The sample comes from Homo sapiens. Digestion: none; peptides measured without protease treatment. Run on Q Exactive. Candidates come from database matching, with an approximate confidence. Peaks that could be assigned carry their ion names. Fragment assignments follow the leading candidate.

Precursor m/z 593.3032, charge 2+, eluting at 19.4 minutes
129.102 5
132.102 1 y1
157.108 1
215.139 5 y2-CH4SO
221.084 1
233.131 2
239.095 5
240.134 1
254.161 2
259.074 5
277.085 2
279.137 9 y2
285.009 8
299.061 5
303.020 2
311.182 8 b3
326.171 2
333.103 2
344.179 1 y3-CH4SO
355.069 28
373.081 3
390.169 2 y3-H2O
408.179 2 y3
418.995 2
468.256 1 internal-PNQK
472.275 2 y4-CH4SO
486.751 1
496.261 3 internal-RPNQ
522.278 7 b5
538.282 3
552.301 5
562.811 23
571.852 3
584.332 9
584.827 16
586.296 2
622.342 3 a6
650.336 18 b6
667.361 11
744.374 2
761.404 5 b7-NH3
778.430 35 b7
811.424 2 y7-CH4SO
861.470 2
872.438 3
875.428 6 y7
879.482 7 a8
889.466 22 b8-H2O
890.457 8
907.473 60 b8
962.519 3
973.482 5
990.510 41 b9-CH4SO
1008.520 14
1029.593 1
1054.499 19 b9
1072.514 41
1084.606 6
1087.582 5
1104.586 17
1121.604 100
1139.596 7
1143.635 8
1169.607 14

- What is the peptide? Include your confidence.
  GPRPNQKEM(ox)L - 99%

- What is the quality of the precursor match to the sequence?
  From the calculated m/z, 593.3059, an error of -4.5 ppm follows.

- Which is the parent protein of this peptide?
  Lipopolysaccharide-responsive and beige-like anchor protein (LRBA, P50851), residues 643 to 652.